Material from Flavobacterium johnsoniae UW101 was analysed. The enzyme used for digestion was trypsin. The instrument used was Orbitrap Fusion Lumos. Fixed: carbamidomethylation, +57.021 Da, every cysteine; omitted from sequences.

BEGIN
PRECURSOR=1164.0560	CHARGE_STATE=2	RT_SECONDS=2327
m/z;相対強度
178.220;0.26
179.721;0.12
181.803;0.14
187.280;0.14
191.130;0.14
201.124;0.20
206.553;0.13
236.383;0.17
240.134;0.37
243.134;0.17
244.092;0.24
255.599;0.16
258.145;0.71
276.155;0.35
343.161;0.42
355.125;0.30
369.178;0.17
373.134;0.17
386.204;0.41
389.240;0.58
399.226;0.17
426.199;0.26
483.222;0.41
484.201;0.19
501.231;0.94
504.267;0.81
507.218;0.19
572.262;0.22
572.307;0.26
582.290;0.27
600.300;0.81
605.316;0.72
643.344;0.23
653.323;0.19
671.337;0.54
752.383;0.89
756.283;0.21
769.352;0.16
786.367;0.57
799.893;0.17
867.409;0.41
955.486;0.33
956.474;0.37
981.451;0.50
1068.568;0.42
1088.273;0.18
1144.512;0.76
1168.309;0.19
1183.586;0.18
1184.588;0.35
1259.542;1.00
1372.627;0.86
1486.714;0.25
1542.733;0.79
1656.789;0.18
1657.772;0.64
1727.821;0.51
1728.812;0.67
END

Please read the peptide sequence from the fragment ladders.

The precursor ion at m/z 1164.0560 carries charge 2+, so its neutral mass is 2326.097 Da.

y ladder, starting at 19.018 for water plus a proton, read from the C-terminus:
y2 276.155: +257.137 = a mass that would fit E + K, or R + T
y3 389.240: +113.085 = L/I
y4 504.267: +115.027 = D
y5 605.316: +101.049 = T
y6 752.383: +147.067 = F
y7 867.409: +115.026 = D
y8 981.451: +114.042 = N
y9 1144.512: +163.061 = Y
y10 1259.542: +115.030 = D
y11 1372.627: +113.085 = L/I
y13 1542.733: +170.106 = a mass that would fit A + V, or G + L/I
y14 1656.789: +114.056 = N
y15 1727.821: +71.032 = A
Difference between MH+ and the last y ion: 599.28 = unidentified residues

Reading the b ions from the N-terminus, with a proton (1.007) as the start:
b2 258.145: +257.138 = a mass that would fit E + K, or R + T
b3 386.204: +128.059 = Q
b4 501.231: +115.027 = D
b5 600.300: +99.069 = V
b6 671.337: +71.037 = A
b? 955.486: +284.149 = a mass that would fit Q + R
b? 1068.568: +113.082 = L/I
b? 1183.586: +115.018 = D

Result: <257.138>QDVAN<170.106>LDYNDFTDL<257.137>, incomplete where a mass is shown. Leu and Ile weigh the same, so both are written L.

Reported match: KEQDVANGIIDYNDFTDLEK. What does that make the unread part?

The gap of 257.138 is KE, calculated 257.138.
The gap of 170.106 is GI, calculated 170.106.
The gap of 257.137 is EK, calculated 257.138.
Calculated mass 2326.096 Da; observed 2326.097 Da.

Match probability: 90%
Competing matches: EKQDVANGIIDYNDFTDLEK (prob. 10%)
Assigned peaks under the best match:
- b_2-H2O, 240.134
- LE internal, 243.134
- QD internal, 244.092
- b_2, 258.145
- y_2, 276.155
- QDV internal, 343.161
- EQD-H2O internal, 355.125
- b_3-NH3, 369.178
- EQD internal, 373.134
- b_3, 386.204
- y_3, 389.240
- GIID internal, 399.226
- b_4-H2O, 483.222
- b_4-NH3, 484.201
- b_4, 501.231
- y_4, 504.267
- a_5, 572.307
- b_5-H2O, 582.290
- b_5, 600.300
- y_5, 605.316
- a_6, 643.344
- b_6-H2O, 653.323
- b_6, 671.337
- y_6, 752.383
- y_7, 867.409
- b_9, 955.486
- y_8, 981.451
- b_10, 1068.568
- y_9, 1144.512
- b_11, 1183.586
- y_10, 1259.542
- y_11, 1372.627
- y_13, 1542.733
- y_14, 1656.789
- y_15, 1727.821
- y_15 13C, 1728.812